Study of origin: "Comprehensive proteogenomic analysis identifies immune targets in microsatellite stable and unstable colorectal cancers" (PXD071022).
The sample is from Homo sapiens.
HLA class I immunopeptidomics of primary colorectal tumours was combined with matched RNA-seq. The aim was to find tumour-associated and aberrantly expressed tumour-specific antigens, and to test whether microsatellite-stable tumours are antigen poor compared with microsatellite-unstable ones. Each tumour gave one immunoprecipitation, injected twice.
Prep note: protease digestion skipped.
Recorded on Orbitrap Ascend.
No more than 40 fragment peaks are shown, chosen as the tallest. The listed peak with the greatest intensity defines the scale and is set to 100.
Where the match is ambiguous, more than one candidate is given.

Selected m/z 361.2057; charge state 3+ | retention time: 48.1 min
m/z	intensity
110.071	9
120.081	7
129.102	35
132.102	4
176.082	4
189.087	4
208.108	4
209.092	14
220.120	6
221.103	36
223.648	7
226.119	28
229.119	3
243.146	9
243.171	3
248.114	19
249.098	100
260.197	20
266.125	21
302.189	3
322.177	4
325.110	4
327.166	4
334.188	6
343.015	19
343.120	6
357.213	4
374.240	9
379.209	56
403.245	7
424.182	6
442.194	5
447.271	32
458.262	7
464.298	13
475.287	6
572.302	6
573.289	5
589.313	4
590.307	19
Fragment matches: 132.102 (y1 +I), 260.197 (y2 +K), 374.240 (y3 +N), 475.287 (y4 +T), 266.125 (b2 +QH), 379.209 (b3 +L), 243.171 (y2-17), 357.213 (y3-17), 458.262 (y4-17), 572.302 (y5-18), 573.289 (y5-17), 248.114 (b2-18), 249.098 (b2-17), 589.313 (b5-18), 229.119 (int(ID)), 243.146 (int(NK)), 110.071 (imm(H))
Peptide: QHLIDTNKI [high, 99%]
Elemental formula: C47H80N14O15; Intensity explained: 51%; Cleavages seen: 6 of 8; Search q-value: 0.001; From protein: Dedicator of cytokinesis protein 10 (DOCK10, Q96BY6); Position in protein: 1003-1011; Taxon: Homo sapiens; Precursor neutral mass: 1080.595 Da; Residues whose order the peaks leave open: Q1-H2, I4-D5